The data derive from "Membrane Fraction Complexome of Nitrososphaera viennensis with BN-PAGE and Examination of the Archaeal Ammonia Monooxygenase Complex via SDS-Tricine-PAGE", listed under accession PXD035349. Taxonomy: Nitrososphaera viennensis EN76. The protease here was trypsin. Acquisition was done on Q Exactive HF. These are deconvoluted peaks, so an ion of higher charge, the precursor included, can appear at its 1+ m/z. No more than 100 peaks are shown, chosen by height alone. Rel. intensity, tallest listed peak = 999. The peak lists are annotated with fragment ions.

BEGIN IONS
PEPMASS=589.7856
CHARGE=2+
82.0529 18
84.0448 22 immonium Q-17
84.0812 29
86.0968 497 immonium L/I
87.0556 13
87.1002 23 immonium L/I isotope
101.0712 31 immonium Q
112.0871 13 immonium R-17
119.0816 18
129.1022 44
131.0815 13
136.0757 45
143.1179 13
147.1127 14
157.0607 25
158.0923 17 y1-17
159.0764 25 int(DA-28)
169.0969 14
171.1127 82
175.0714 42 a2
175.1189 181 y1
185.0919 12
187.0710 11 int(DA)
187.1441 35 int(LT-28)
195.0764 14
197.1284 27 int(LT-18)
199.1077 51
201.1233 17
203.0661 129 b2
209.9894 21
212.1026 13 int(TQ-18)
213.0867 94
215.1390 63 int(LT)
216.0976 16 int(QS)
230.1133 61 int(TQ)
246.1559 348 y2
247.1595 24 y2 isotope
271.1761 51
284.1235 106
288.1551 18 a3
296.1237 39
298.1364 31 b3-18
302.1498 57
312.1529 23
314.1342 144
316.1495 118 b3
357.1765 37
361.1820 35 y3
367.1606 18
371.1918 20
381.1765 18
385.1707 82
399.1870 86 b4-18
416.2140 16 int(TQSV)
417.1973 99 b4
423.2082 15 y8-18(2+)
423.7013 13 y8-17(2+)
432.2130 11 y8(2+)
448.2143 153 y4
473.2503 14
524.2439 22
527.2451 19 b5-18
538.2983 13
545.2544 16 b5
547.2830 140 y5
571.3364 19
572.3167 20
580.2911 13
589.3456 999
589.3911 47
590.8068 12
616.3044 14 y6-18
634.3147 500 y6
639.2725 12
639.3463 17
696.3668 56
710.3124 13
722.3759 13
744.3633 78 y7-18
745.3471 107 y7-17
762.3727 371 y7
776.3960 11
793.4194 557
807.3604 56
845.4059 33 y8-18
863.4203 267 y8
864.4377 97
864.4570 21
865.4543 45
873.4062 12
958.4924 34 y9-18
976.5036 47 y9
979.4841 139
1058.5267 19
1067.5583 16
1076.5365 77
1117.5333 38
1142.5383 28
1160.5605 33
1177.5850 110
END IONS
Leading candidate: SDLTQSVSDAR 0.99
PTMs: none | Calculated monoisotopic mass: 1177.5575 Da | Intensity explained: 51% | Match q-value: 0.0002 | Measured neutral mass: 1177.557 Da